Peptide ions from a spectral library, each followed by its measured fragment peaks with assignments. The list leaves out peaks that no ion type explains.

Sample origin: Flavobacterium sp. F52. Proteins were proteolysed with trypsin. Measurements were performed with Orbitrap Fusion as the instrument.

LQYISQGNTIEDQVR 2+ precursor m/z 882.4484
242.150[17] "b2";
388.185[11] "b3-NH3";
402.245[30] "y3";
405.213[100] "b3";
517.274[25] "y4";
518.297[51] "b4";
587.315[16] "b5-H2O";
605.330[15] "b5";
623.802[9] "y11^2";
646.314[36] "y5";
680.349[9] "y12^2";
733.385[27] "b6";
753.365[13] "y13-NH3^2";
759.394[16] "y6";
761.876[64] "y13^2";
790.404[12] "b7";
817.395[6] "y14-NH3^2";
860.443[16] "y7";
873.446[32] "p-H2O^2";
873.939[57] "p-NH3^2";
974.490[11] "y8";
1005.497[9] "b9";
1031.508[40] "y9";
1159.559[9] "y10";
1230.599[5] "b11-NH3";
1246.601[46] "y11"
How sure: secure

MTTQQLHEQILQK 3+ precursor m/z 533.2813
257.160[11] "y2-H2O";
275.175[12] "y2";
358.170[13] "internal TQQ";
501.335[17] "y4";
623.849[12] "y10-H2O^2";
624.342[33] "y10-NH3^2";
632.853[14] "y10^2";
683.376[100] "y11^2";
725.394[21] "y12-NH3^2";
733.897[47] "y12^2";
734.399[67] "y12^2 M+1";
758.437[19] "y6";
895.495[15] "y7";
1008.589[21] "y8"
How sure: secure

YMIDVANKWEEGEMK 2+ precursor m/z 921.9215
267.118[51] "a2";
278.155[34] "y2";
295.110[45] "b2";
408.195[38] "b3";
523.218[49] "b4";
622.278[29] "b5";
660.818[26] "y11^2";
722.301[24] "y6";
774.872[100] "y13^2";
807.368[29] "b7";
840.404[71] "y14^2";
913.406[58] "p-NH3^2";
918.431[21] "b8-NH3";
935.459[24] "b8";
1036.475[21] "y8";
1250.583[26] "b10"
How sure: secure

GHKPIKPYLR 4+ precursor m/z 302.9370
266.162[5] "internal HK";
271.178[6] "y2-NH3";
274.660[3] "y4^2";
277.152[2] "internal YL";
288.203[34] "y2";
305.172[2] "b3-H2O";
306.154[4] "b3-NH3";
323.184[7] "b3";
338.711[2] "y5^2";
339.236[6] "internal KPI";
402.223[2] "b4-H2O";
403.211[3] "b4-NH3";
420.235[6] "b4";
434.238[6] "y3-NH3";
451.265[47] "y3";
476.293[2] "internal HKPI";
505.320[3] "a5";
516.293[2] "b5-NH3";
531.294[10] "y4-NH3";
533.322[2] "b5";
548.317[100] "y4";
676.410[11] "y5";
789.495[7] "y6"
How sure: secure

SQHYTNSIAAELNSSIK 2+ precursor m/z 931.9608
260.196[13] "y2";
347.228[14] "y3";
353.160[21] "b3";
434.258[19] "y4";
617.263[26] "b5";
661.389[16] "y6";
713.290[23] "b6-H2O";
731.311[35] "b6";
790.435[15] "y7";
818.358[35] "b7";
824.416[100] "y15^2";
922.967[60] "p-H2O^2";
923.454[64] "p-NH3^2";
1347.697[19] "y13";
1510.786[24] "y14"
How sure: secure

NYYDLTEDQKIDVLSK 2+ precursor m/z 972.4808
446.298[100] "y4";
543.315[43] "y5-H2O";
556.196[48] "b4";
561.319[48] "y5";
674.413[20] "y6";
752.403[24] "y13^2";
770.329[46] "b6";
790.861[70] "b13-NH3^2";
802.511[98] "y7";
833.921[87] "y14^2";
847.417[37] "b14-NH3^2";
963.958[43] "p-NH3^2";
1174.651[37] "y10";
1597.754[65] "b13"
How sure: secure